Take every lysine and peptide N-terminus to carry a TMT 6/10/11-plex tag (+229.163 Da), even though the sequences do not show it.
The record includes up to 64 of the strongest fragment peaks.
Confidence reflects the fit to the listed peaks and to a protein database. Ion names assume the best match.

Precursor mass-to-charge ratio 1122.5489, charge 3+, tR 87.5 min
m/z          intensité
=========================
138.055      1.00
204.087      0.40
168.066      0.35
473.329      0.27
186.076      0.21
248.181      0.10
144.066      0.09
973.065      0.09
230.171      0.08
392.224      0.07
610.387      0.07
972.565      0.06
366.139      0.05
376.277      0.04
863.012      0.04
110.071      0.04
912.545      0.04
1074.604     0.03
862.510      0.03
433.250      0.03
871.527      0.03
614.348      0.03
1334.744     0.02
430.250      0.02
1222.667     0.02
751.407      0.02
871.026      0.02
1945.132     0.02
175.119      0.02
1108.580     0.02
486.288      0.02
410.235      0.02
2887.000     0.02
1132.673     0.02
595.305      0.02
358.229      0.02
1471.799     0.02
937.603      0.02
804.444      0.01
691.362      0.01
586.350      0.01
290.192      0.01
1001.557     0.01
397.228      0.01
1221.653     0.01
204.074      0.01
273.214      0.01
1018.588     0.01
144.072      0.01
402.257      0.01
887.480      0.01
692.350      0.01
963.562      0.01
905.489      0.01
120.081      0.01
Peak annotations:
376.28 y1 +K
473.33 y2 +P
610.39 y3 +H
937.60 y6 +TLI
430.25 b2 +AE
691.36 b4 +FN
804.44 b5 +I
905.49 b6 +T
1018.59 b7 +L
887.48 b6-H2O
1001.56 b7-NH3
273.21 a1
402.26 a2
138.06 HexNAc fragment oxonium
144.07 HexNAc fragment oxonium
168.07 HexNAc-2H2O oxonium
186.08 HexNAc-H2O oxonium
204.09 HexNAc oxonium
366.14 HexHexNAc oxonium
871.03 Y0^2
972.57 Y1^2
110.07 Imm-H
120.08 Imm-F
230.17 cleaved tag
871.53 Y0^2+i
973.07 Y1^2+i
Sequences that fit:
#1 AEFN[Glycan:HexNAc4Hex5]ITLIHPK via the M+2 peak, probability 0.90
Chemical formula: C138[13C]8H237N21[15N]2O65; Calculated mass: 3362.6156 Da; Intensity explained: 81%; Organism: Homo sapiens; Precursor neutral mass: 3364.625 Da (M+2 peak)

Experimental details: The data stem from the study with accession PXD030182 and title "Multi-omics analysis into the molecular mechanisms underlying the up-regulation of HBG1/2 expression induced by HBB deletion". The sample was taken from Homo sapiens. Sample conditions: strain: HUDEP2; material: cells; mixed conditions: wild type and HBB knockout. Protease used: trypsin. The measurements used LTQ Orbitrap as the mass spectrometer and HCD for fragmentation.